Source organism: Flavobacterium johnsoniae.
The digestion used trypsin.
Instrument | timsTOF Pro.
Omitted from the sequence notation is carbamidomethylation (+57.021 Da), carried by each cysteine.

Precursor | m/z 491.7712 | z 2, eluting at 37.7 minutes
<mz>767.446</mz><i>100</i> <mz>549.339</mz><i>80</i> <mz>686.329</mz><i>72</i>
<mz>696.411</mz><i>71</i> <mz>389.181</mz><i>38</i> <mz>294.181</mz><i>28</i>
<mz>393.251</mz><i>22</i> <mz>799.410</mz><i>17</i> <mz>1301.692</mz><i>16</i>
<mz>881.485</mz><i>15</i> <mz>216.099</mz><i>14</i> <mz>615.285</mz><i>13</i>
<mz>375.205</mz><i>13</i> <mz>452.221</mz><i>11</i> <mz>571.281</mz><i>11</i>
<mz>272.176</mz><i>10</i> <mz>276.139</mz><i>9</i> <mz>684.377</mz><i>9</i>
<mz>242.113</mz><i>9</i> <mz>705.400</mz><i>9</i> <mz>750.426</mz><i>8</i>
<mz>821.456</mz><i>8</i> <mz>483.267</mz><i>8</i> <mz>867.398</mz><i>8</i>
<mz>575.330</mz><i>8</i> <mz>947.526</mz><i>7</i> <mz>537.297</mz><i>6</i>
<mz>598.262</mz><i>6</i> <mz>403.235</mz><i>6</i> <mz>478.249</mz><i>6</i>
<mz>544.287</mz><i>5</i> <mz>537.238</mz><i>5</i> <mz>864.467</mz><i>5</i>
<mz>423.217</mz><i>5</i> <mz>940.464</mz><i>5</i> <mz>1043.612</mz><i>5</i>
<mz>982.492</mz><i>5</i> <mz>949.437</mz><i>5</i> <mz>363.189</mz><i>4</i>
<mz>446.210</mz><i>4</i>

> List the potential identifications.
TNAFGVVFK
Confidence: confident, 99%
Other contenders: -

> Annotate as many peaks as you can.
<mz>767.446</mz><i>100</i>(y7) <mz>549.339</mz><i>80</i>(y5) <mz>686.329</mz><i>72</i>(?)
<mz>696.411</mz><i>71</i>(y6) <mz>389.181</mz><i>38</i>(?) <mz>294.181</mz><i>28</i>(y2)
<mz>393.251</mz><i>22</i>(y3) <mz>799.410</mz><i>17</i>(?) <mz>1301.692</mz><i>16</i>(?)
<mz>881.485</mz><i>15</i>(y8) <mz>216.099</mz><i>14</i>(b2) <mz>615.285</mz><i>13</i>(?)
<mz>375.205</mz><i>13</i>(int AFGV) <mz>452.221</mz><i>11</i>(?) <mz>571.281</mz><i>11</i>(?)
<mz>272.176</mz><i>10</i>(?) <mz>276.139</mz><i>9</i>(?) <mz>684.377</mz><i>9</i>(?)
<mz>242.113</mz><i>9</i>(?) <mz>705.400</mz><i>9</i>(?) <mz>750.426</mz><i>8</i>(y7-NH3)
<mz>821.456</mz><i>8</i>(?) <mz>483.267</mz><i>8</i>(?) <mz>867.398</mz><i>8</i>(?)
<mz>575.330</mz><i>8</i>(?) <mz>947.526</mz><i>7</i>(?) <mz>537.297</mz><i>6</i>(?)
<mz>598.262</mz><i>6</i>(?) <mz>403.235</mz><i>6</i>(int FGVV) <mz>478.249</mz><i>6</i>(?)
<mz>544.287</mz><i>5</i>(?) <mz>537.238</mz><i>5</i>(?) <mz>864.467</mz><i>5</i>(y8-NH3)
<mz>423.217</mz><i>5</i>(?) <mz>940.464</mz><i>5</i>(?) <mz>1043.612</mz><i>5</i>(?)
<mz>982.492</mz><i>5</i>(?) <mz>949.437</mz><i>5</i>(?) <mz>363.189</mz><i>4</i>(?)
<mz>446.210</mz><i>4</i>(?)

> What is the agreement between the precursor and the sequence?
-0.5 ppm, based on a calculated m/z of 491.7715.

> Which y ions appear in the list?
y2, y3, y5, y6, y7 and y8.

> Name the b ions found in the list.
b2.

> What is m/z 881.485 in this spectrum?
The signal at m/z 881.485 is annotated y8: the last 8 residues (NAFGVVFK), charge 1+.